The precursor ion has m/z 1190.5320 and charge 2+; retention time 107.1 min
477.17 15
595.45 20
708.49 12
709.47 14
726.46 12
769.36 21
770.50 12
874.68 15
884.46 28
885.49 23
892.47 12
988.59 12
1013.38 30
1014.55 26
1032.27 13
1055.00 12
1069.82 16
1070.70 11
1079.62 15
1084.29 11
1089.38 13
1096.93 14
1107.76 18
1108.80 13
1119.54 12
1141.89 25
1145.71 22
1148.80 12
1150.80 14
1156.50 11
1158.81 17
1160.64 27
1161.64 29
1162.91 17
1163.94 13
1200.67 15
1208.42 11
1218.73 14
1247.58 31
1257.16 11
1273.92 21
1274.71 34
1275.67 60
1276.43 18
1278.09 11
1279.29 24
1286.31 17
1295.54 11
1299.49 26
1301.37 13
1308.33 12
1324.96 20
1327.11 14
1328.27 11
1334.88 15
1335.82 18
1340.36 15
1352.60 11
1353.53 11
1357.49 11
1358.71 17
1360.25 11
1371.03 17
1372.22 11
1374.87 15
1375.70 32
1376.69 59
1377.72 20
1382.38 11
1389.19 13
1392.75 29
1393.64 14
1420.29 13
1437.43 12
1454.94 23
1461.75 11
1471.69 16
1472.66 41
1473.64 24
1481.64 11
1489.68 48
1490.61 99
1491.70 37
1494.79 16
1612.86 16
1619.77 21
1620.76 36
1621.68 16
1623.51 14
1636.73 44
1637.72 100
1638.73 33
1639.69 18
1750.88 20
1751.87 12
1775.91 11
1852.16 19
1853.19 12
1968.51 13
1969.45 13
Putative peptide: STLIDTLFNTNFEDYESSHF (confidence 99%)
Mods: none | Formula: C107H150N24O38 | Mass error: -2.0 ppm | Backbone bonds with an ion: 9 of 19 | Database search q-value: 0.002 | Precursor neutral mass: 2379.049 Da | Termini: one end was not made by the enzyme
Peak annotations:
* 477.17 = y4
* 769.36 = y6 +YE
* 884.46 = y7 +D
* 1013.38 = y8 +E
* 1160.64 = y9 +F
* 1274.71 = y10 +N
* 1375.70 = y11 +T
* 1489.68 = y12 +N
* 1636.73 = y13 +F
* 1471.69 = y12-H2O
* 1472.66 = y12-NH3
* 1619.77 = y13-NH3
* 726.46 = b7-H2O
* 988.59 = b9-NH3
* 770.50 = y6 isotope
* 1473.64 = y12-NH3 isotope

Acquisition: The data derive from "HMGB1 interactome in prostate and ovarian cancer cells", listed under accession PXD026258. The sample was sourced from Homo sapiens. Experimental condition: material: cancer cells. The proteins were cleaved with trypsin. Fragmentation was carried out by CID, with LTQ Orbitrap Velos as the instrument. Fragment m/z values are accurate only to about 0.5.